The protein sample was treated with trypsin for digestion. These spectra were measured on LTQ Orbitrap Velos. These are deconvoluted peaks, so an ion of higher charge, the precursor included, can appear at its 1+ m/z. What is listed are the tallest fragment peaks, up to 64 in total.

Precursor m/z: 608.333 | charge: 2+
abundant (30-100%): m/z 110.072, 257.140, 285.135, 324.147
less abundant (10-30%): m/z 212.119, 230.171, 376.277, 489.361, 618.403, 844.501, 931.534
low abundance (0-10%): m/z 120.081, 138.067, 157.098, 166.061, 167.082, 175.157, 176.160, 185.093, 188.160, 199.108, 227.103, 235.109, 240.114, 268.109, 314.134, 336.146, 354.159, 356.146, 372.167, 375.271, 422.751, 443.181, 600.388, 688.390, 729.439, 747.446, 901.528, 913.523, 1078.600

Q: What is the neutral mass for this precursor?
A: In daltons, 1214.651, from (m/z − 1.00728) × 2.

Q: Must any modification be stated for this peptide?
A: Yes. What should be reported: a TMT 6/10/11-plex tag on K8.

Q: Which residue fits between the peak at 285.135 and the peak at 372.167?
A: The peaks are 87.032 apart, matching serine (S) with residue mass 87.032.

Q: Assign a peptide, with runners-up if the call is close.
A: HFSPEELK[+229.1629]
Certainty: 99%

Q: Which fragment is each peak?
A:
mz,ion
110.07,imm H
120.08,imm F
157.10,internal-SP-CO
167.08,internal-SP-H2O
185.09,internal-SP
199.11,internal-PE-CO
227.10,internal-PE
230.17,tag ion
235.11,internal-FS
257.14,a2
285.14,b2
314.13,internal-SPE
354.16,b3-H2O
356.15,internal-PEE
372.17,b3
376.28,y1
422.75,y5²⁺
443.18,internal-SPEE
489.36,y2
600.39,y3-H2O
618.40,y3
729.44,y4-H2O
747.45,y4
844.50,y5
913.52,y6-H2O
931.53,y6
1078.60,y7

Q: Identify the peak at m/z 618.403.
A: The m/z 618.403 peak is y3, meaning the last 3 residues (ELK), charge 1+.